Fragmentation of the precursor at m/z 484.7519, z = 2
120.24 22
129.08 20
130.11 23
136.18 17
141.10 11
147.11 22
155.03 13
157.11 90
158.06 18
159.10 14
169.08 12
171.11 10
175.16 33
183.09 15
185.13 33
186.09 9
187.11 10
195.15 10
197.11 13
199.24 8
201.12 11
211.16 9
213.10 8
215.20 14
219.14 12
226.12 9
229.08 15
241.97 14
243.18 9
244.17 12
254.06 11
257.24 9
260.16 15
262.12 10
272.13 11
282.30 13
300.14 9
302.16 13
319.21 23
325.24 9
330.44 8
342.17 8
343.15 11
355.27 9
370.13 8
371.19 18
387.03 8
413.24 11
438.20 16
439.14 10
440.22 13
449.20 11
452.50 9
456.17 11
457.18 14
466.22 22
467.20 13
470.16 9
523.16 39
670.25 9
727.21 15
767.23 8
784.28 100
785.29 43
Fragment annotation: [(175.16, "y1"), (272.13, "y2"), (343.15, "y3"), (456.17, "y4"), (784.28, "y6"), (185.13, "b2"), (325.24, "y3-18"), (157.11, "a2"), (120.24, "immonium F"), (785.29, "y6 13C")]
Top candidate: ALFT(ph)LAPR
Probability: 99%
Mods: phosphorylation on T4
Error: +0.0 ppm
Share of listed intensity explained: 34%
Backbone bonds with an ion: 5 of 7
Observed mass: 967.489 Da
Order taken from the database: A1-L2, F3-T4

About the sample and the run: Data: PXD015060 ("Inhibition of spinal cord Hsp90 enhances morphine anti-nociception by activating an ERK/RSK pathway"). The sample derives from Mus musculus. Conditions of this sample: material: spinal cord lysate; extract: SDS-PAGE gel slice, in-gel trypsin digest. Mass spectrometer used: Orbitrap Fusion Lumos. Low-resolution MS/MS; allow 0.5 m/z on fragment masses.